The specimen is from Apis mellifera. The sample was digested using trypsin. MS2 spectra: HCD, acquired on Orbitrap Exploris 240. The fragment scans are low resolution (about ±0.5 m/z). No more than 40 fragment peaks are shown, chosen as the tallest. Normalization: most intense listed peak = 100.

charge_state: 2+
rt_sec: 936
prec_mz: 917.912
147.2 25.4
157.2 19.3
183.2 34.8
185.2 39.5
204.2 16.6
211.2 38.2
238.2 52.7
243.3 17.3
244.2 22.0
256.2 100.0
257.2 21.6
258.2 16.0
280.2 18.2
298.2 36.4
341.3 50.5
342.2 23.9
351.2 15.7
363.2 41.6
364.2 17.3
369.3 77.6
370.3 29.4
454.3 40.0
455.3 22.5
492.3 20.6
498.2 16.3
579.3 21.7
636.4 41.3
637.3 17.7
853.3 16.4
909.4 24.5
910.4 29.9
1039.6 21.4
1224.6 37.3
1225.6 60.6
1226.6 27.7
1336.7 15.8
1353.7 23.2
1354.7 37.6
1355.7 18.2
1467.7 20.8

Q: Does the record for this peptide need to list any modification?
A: Nope.

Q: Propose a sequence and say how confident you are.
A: LPSALEGEEGSEGSESEK, probability 99%

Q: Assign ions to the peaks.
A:
mz,ion
147.2,y(1) +K
363.2,y(3) +SE
492.3,y(4) +E
579.3,y(5) +S
636.4,y(6) +G
909.4,y(9) +GSE
1224.6,y(12) +GEE
1353.7,y(13) +E
211.2,b(2) +LP
298.2,b(3) +S
369.3,b(4) +A
280.2,b(3)-H2O
351.2,b(4)-H2O
183.2,a(2)
341.3,a(4)
454.3,a(5)
637.3,y(6) iso1

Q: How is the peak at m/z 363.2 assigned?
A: What appears at m/z 363.2 is y(3), namely the last 3 residues (SEK), charge 1+.

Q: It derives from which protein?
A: Translocation protein SEC62 (410916, A0A7M7GX04), residues 337 to 354.

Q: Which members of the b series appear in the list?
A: b2, b3 and b4.

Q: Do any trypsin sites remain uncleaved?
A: None present.